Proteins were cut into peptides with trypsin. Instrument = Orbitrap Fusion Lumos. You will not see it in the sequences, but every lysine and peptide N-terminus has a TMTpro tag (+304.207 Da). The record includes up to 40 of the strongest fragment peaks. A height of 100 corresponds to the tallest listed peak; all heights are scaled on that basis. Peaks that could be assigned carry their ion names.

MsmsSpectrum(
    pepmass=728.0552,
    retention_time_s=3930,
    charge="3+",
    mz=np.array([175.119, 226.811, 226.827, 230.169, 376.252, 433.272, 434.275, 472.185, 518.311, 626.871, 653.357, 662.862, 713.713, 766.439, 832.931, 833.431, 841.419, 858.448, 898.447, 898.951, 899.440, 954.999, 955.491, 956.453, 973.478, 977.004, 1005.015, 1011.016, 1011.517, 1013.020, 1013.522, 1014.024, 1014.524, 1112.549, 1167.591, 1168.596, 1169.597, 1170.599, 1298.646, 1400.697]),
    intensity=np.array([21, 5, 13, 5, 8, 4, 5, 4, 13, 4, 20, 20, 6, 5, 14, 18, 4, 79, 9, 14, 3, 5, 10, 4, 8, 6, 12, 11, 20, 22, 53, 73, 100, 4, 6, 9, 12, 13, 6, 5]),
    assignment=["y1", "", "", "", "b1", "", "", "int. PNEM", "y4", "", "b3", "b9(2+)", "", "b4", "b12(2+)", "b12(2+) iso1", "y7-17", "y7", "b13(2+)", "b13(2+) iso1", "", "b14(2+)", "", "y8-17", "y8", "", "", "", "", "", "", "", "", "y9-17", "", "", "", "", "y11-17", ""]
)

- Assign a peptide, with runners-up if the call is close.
  - AYNLTSVRDPNEMLVR (99%)

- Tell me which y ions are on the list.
  y1, y4, y7 and y8.

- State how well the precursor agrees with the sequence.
  Error in ppm: -4.5 (calculated m/z 728.0585).

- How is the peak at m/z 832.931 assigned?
  m/z 832.931: b12(2+), the first 12 residues (AYNLTSVRDPNE), charge 2+.

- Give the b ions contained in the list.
  b1, b3, b4, b9, b12, b13 and b14.